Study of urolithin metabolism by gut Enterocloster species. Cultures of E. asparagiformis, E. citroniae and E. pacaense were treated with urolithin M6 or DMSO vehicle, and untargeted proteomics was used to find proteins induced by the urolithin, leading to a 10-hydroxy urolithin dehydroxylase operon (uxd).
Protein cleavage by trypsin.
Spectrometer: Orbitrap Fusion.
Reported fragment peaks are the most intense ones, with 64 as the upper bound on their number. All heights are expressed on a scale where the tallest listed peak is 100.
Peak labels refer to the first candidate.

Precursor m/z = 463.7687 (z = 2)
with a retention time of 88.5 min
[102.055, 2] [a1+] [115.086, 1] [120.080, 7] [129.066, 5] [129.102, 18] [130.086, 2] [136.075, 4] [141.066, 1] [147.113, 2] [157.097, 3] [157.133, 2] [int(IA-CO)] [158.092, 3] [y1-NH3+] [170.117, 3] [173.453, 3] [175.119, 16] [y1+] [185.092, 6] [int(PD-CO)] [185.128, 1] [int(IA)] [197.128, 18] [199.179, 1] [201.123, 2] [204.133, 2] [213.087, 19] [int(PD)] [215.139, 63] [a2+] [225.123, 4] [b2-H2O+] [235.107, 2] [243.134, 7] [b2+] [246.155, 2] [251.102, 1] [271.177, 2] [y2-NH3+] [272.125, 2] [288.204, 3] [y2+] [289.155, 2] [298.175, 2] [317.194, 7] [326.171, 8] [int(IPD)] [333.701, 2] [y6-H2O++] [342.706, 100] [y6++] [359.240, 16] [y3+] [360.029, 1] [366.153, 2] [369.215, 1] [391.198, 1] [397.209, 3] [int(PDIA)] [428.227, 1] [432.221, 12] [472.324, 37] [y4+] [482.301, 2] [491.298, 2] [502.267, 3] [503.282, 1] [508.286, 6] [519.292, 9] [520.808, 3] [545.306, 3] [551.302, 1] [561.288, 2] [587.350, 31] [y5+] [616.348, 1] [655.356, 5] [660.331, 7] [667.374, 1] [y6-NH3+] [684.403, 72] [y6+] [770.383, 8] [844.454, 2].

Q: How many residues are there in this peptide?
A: Residues: 8.

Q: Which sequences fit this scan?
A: EIPDIALR (99%)

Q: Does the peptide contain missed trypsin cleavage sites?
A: Count: 0.

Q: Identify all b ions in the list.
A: b2.

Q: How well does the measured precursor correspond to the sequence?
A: That is an error of -0.5 ppm, since the calculated m/z is 463.7689.

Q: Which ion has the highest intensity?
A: What appears at m/z 342.706 is y6++, namely the last 6 residues (PDIALR), charge 2+.